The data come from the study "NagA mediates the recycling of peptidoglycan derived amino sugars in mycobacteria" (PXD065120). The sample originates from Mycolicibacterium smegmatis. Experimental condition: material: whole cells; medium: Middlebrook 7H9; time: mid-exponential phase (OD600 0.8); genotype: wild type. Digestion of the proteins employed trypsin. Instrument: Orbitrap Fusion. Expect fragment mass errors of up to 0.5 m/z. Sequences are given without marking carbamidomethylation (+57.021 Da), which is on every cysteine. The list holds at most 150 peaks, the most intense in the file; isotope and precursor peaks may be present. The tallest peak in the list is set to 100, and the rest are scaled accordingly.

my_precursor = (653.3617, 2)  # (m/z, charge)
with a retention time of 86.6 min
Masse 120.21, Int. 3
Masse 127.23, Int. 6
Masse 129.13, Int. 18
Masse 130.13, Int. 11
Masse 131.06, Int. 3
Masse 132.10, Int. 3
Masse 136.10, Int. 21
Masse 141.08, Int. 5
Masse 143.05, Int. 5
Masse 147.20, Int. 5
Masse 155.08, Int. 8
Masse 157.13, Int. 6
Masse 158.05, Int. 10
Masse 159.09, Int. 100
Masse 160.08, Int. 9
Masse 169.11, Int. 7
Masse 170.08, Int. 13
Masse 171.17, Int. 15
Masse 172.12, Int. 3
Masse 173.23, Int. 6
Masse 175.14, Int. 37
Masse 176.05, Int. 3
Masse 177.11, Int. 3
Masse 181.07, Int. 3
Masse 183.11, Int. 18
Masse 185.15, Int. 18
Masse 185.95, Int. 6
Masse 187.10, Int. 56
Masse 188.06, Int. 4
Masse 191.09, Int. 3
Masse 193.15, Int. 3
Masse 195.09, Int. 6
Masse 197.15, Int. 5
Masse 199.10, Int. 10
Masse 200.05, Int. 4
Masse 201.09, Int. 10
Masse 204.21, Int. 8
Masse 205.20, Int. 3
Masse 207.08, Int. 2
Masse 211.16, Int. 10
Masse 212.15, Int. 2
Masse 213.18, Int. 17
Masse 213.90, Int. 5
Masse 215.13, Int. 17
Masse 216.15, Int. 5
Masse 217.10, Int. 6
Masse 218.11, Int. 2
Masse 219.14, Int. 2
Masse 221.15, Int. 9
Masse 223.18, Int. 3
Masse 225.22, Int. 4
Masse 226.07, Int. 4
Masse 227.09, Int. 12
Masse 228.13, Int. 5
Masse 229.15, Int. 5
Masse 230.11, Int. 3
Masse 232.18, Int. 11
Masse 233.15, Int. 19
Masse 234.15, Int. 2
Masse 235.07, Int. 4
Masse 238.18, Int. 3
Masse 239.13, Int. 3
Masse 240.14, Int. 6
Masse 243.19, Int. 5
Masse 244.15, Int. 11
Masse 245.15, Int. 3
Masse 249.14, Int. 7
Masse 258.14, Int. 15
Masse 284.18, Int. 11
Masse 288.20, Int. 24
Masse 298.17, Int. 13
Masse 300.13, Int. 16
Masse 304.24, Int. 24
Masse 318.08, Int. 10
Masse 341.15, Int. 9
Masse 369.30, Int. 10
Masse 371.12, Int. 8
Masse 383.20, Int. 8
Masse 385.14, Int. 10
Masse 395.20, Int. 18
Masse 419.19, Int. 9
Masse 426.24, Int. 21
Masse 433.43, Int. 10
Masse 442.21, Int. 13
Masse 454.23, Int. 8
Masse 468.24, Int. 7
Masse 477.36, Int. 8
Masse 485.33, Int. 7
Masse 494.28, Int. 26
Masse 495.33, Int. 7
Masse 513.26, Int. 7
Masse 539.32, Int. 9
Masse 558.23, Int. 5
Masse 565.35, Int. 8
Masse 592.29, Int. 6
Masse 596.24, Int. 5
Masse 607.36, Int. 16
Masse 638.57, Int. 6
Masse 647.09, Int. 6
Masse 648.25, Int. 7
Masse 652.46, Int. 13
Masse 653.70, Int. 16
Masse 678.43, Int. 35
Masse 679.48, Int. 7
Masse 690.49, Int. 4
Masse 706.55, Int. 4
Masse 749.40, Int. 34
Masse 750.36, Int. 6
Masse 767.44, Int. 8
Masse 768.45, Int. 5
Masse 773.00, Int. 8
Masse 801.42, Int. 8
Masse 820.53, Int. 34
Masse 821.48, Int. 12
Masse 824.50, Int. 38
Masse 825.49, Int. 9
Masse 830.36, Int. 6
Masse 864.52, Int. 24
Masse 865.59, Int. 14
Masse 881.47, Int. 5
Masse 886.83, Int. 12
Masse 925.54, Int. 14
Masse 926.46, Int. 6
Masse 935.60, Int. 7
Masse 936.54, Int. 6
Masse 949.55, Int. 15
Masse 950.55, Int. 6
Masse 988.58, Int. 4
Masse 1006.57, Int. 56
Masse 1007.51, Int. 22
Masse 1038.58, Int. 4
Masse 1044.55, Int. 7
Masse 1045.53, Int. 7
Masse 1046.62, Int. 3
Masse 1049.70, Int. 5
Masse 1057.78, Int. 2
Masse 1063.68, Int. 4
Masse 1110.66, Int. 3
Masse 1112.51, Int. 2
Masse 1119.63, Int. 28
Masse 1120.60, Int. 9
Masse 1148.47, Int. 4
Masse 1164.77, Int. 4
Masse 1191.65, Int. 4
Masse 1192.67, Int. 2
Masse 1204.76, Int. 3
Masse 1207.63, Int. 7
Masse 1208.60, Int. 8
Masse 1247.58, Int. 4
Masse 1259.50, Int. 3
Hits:
* SVLGEAAAIVYGR	very high
Modified residues: none
Molecular formula: C58H96N16O18
Calculated mass: 1304.7089 Da
Cleavages seen: 11 of 12
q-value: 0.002
Source protein: UDP-N-acetylmuramoyl-L-alanyl-D-glutamate--2,6-diaminopimelate ligase (murE, A0R021)
Position in protein: 109-121
Peaks accounted for: y1 175.14 | y2 232.18 | y3 395.20 | y4 494.28 | y5 607.36 | y6 678.43 | y7 749.40 | y8 820.53 | y9 949.55 | y10 1006.57 | y11 1119.63 | b2 187.10 | b3 300.13 | y1-H2O 157.13 | y2-NH3 215.13 | y10-H2O 988.58 | b2-H2O 169.11 | b5-H2O 468.24 | b6-H2O 539.32 | a2 159.09 | immonium Y 136.10 | y4 M+1 495.33 | y6 M+1 679.48 | y7 M+1 750.36 | y8 M+1 821.48 | y9 M+1 950.55 | y10 M+1 1007.51 | y11 M+1 1120.60